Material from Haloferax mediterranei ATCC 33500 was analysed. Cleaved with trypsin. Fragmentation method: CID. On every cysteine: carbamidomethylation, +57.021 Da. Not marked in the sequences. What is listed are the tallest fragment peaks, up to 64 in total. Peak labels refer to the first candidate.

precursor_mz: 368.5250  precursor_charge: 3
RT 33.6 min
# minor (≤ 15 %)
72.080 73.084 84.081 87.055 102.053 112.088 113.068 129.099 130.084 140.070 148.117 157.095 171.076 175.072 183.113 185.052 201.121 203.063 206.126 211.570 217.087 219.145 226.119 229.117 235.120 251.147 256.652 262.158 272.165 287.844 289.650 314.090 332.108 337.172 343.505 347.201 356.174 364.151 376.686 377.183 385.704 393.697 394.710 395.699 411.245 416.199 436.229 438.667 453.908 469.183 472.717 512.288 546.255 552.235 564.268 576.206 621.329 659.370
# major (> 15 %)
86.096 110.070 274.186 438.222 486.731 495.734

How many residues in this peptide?
Length: 9 residues.

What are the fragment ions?
274.186 [y2 +VR] | 411.245 [y3 +H] | 206.126 [y3++] | 512.288 [y4 +T] | 256.652 [y4++] | 659.370 [y5 +F] | 394.710 [y6++ +E] | 438.222 [y7++ +S] | 495.734 [y8++ +D] | 229.117 [b2 +LD] | 385.704 [y6-H2O++] | 486.731 [y8-H2O++] | 201.121 [a2] | 332.108 [internal DSE] | 364.151 [internal SEF] | 72.080 [V immonium] | 86.096 [L/I immonium] | 110.070 [H immonium] | 112.088 [R-NH3 immonium]

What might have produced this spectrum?
LDSEFTHVR (prob. 90%)

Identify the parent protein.
Uncharacterized protein (HFX_2239, I3R6R7), residues 64 to 72.

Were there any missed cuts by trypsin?
No site was missed.